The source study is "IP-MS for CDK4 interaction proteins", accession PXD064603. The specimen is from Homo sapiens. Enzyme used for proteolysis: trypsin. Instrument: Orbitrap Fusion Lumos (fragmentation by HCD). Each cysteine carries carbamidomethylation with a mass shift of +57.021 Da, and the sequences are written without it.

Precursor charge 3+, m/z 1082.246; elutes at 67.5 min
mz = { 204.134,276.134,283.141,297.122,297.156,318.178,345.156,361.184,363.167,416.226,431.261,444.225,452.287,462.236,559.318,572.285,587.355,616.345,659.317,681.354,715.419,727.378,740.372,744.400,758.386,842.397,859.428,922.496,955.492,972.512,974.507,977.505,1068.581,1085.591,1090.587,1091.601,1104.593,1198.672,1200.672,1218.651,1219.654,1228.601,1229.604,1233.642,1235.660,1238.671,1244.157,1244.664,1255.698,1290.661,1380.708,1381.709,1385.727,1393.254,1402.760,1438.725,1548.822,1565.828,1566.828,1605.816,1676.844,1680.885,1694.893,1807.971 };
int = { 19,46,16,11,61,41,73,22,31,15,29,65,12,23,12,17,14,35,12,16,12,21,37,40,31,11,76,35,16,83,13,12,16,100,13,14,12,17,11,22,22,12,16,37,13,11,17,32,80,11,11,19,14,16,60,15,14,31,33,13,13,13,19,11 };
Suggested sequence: not identified
Measured neutral mass: 3243.716 Da